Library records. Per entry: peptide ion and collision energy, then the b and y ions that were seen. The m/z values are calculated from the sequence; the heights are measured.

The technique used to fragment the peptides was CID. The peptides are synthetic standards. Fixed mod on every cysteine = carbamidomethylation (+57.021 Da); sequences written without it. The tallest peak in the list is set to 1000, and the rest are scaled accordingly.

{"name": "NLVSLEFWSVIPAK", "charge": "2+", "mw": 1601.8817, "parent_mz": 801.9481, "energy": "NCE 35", "mzs": [315.203,327.203,414.235,428.287,527.319,538.792,614.387,656.361,688.385,947.535,989.509,1076.541,1175.609,1189.662,1276.694,1288.694,1375.762,1456.783], "intensities": [790,80,20,510,90,20,230,70,40,160,110,230,290,60,300,1000,110,50], "ann": ["y(3)","b(3)","b(4)","y(4)","b(5)","y(9)++","y(6)","b(6)","y(12)++","y(8)","b(8)","b(9)","b(10)","y(10)","y(11)","b(11)","y(12)","b(13)"]}

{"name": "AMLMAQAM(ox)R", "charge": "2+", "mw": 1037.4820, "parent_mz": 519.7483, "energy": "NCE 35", "mzs": [175.119,203.085,316.169,322.154,362.167,393.191,418.710,447.209,484.230,592.287,646.305,717.342,723.328,836.412,864.378], "intensities": [160,230,330,120,30,220,1000,220,170,790,130,100,690,410,110], "ann": ["y(1)","b(2)","b(3)","y(2)","y(6)++","y(3)","y(7)++","b(4)","y(8)++","y(5)","b(6)","b(7)","y(6)","y(7)","b(8)"]}

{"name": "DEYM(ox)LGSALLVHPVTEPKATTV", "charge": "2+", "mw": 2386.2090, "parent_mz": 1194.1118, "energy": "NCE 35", "mzs": [408.140,519.314,555.176,616.366,639.856,668.260,696.398,721.853,725.281,745.409,752.940,788.459,812.313,821.911,831.975,846.457,860.486,883.350,886.432,917.028,934.959,945.525,990.545,996.434,999.006,1034.525,1042.578,1072.077,1085.048,1109.518,1135.572,1136.598,1179.637,1208.587,1278.705,1345.646,1391.789,1442.698,1504.873,1541.767,1575.911,1642.815,1662.943,1719.964,1771.857,1833.048], "intensities": [20,41,82,388,143,41,41,20,41,61,61,20,61,41,82,204,61,82,20,122,82,143,184,184,82,143,979,1000,184,163,673,918,571,122,347,551,347,41,163,204,102,61,102,163,490,41], "ann": ["b(3)","y(5)","b(4)","y(6)","y(12)++","b(5)","y(13)++","b(13)++","b(6)","y(7)","y(14)++","y(15)++","b(7)","b(15)++","y(16)++","y(8)","y(17)++","b(8)","b(16)++","y(18)++","b(17)++","y(9)","y(19)++","b(9)","b(18)++","b(19)++","y(10)","y(20)++","b(20)++","b(10)","b(21)++","y(21)++","y(11)","b(11)","y(12)","b(12)","y(13)","b(13)","y(14)","b(14)","y(15)","b(15)","y(16)","y(17)","b(16)","y(18)"]}

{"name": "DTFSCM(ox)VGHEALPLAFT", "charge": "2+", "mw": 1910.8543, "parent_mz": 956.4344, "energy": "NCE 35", "mzs": [548.308,626.242,661.392,682.784,731.310,732.429,758.248,774.863,787.853,823.371,848.397,857.317,861.472,896.905,898.921,914.338,1055.552,1251.477,1364.561,1574.698,1645.735], "intensities": [600,10,70,20,90,20,30,20,140,810,10,30,20,870,20,10,20,110,1000,40,20], "ann": ["y(5)","b(11)++","y(6)","b(12)++","b(13)++","y(7)","b(6)","y(14)++","b(14)++","b(15)++","y(15)++","b(7)","y(8)","b(16)++","y(16)++","b(8)","y(10)","b(11)","b(12)","b(14)","b(15)"]}

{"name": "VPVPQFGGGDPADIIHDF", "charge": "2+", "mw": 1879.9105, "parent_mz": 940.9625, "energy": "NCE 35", "mzs": [296.197,418.172,521.308,531.256,644.340,668.377,725.398,759.367,782.420,793.368,800.910,839.441,842.902,858.423,891.428,927.457,954.468,1042.484,1099.505,1122.558,1156.527,1213.548,1237.585,1350.669,1360.617,1463.753,1585.728,1684.797], "intensities": [20,200,20,80,140,40,20,50,10,1000,260,20,120,470,60,460,400,20,20,30,40,100,170,90,90,220,150,10], "ann": ["b(3)","y(3)","b(5)","y(4)","y(5)","b(6)","b(7)","y(6)","b(8)","y(15)++","b(16)++","b(9)","y(16)++","b(17)++","y(17)++","y(8)","b(10)","y(9)","y(10)","b(12)","y(11)","y(12)","b(13)","b(14)","y(13)","b(15)","y(15)","y(16)"]}

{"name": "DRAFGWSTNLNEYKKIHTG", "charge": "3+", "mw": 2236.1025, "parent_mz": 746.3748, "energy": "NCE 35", "mzs": [272.135,274.135,314.146,342.214,343.172,367.174,410.690,423.745,427.230,461.214,488.267,490.241,518.236,545.288,547.262,555.325,574.778,601.830,631.799,658.852,683.420,696.321,709.375,733.342,752.891,777.852,820.374,841.900,845.931,846.483,874.442,905.947,921.421,947.976,962.489,975.526,983.495,1031.019,1035.464,1061.545,1081.542,1089.569,1148.548,1202.653,1262.591,1391.634,1554.697], "intensities": [129,32,194,65,129,97,129,129,129,97,129,129,161,290,194,387,387,226,194,452,516,903,355,613,32,129,290,97,161,387,161,677,322,226,1000,226,355,516,709,97,32,322,322,65,129,161,97], "ann": ["b(2)","b(5)++","y(3)","y(6)++","b(3)","b(6)++","b(7)++","y(7)++","y(4)","b(8)++","y(8)++","b(4)","b(9)++","y(9)++","b(5)","y(5)","b(10)++","y(10)++","b(11)++","y(11)++","y(6)","b(12)++","y(12)++","b(6)","y(13)++","b(13)++","b(7)","b(14)++","y(14)++","y(7)","y(15)++","b(15)++","b(8)","y(16)++","b(16)++","y(8)","y(17)++","b(17)++","b(9)","y(18)++","b(18)++","y(9)","b(10)","y(10)","b(11)","b(12)","b(13)"]}